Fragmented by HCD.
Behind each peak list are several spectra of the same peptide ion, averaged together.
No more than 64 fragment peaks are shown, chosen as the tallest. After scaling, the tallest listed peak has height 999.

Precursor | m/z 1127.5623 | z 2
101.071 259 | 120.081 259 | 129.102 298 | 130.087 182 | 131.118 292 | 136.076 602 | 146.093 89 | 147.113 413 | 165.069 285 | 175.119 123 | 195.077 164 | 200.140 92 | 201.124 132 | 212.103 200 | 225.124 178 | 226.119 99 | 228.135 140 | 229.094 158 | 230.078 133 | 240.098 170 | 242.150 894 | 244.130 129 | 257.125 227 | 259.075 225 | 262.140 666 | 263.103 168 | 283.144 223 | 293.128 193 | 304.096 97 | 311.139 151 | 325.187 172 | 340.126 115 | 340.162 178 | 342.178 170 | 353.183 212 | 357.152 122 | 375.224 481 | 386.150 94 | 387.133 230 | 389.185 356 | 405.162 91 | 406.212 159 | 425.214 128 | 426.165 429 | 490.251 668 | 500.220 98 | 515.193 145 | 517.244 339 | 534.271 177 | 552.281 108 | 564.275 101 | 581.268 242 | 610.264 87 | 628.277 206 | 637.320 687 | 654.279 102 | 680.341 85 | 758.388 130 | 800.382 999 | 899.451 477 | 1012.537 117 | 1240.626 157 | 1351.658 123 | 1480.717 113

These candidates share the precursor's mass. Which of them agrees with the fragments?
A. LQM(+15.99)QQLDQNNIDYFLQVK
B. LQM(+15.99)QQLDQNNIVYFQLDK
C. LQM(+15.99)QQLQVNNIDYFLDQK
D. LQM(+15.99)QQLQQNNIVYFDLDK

Option: D; peptide: LQM(+15.99)QQLQQNNIVYFDLDK.

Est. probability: 99%
Fragment annotation: 101.07 is Imm-Q | 120.08 is Imm-F | 129.10 is y1-H2O | 130.09 is y1-NH3 | 136.08 is Imm-Y | 147.11 is y1 | 200.14 is int. NI-CO | 225.12 is b2-NH3 | 228.14 is int. NI | 229.09 is int. NN | 242.15 is b2 | 244.13 is y2-H2O | 257.13 is int. QQ | 262.14 is y2 | 263.10 is int. FD | 283.14 is int. YF-CO | 311.14 is int. YF | 325.19 is b3-CH4SO | 342.18 is int. NNI | 357.15 is int. QNN | 375.22 is y3 | 389.19 is b3 | 426.17 is int. YFD | 490.25 is y4 | 500.22 is b4-NH3 | 517.24 is b4 | 628.28 is b5-NH3 | 637.32 is y5 | 758.39 is b6 | 800.38 is y6 | 899.45 is y7 | 1012.54 is y8 | 1240.63 is y10 | 1351.66 is y11-NH3